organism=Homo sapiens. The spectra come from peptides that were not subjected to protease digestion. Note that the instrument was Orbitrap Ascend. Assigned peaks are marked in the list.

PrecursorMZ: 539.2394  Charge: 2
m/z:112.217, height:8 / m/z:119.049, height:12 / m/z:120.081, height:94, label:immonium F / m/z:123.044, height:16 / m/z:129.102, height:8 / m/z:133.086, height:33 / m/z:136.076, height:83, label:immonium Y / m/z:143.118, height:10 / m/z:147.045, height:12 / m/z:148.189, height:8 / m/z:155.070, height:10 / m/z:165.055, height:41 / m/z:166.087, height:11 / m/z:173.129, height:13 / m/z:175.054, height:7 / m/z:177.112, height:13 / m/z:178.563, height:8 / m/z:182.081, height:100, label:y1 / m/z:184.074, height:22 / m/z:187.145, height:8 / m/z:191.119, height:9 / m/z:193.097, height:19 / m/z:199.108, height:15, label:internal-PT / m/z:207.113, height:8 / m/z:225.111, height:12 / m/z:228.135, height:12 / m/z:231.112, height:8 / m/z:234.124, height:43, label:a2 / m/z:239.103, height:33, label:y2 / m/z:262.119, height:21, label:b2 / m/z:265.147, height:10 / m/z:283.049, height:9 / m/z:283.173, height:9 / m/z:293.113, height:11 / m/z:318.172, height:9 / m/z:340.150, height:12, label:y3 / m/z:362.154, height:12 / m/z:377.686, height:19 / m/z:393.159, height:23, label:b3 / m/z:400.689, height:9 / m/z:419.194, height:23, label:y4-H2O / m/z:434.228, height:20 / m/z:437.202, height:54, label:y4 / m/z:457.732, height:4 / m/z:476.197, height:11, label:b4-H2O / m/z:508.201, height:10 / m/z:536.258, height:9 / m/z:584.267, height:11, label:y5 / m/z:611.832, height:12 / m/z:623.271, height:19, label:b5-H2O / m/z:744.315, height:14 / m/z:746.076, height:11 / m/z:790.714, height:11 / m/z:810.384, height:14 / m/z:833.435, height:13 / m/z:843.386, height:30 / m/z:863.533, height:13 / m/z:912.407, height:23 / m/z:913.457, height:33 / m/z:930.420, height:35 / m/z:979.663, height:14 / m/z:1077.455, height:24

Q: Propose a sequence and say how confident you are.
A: {"NFMTFPTGY": "99%"}

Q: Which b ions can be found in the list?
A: b2 and b3.

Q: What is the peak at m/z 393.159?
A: The peak at m/z 393.159 is b3: the first 3 residues (NFM), charge 1+.

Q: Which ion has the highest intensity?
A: m/z 182.081 is labelled y1, which refers to the last residue (Y), charge 1+.

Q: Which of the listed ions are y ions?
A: y1, y2, y3, y4 and y5.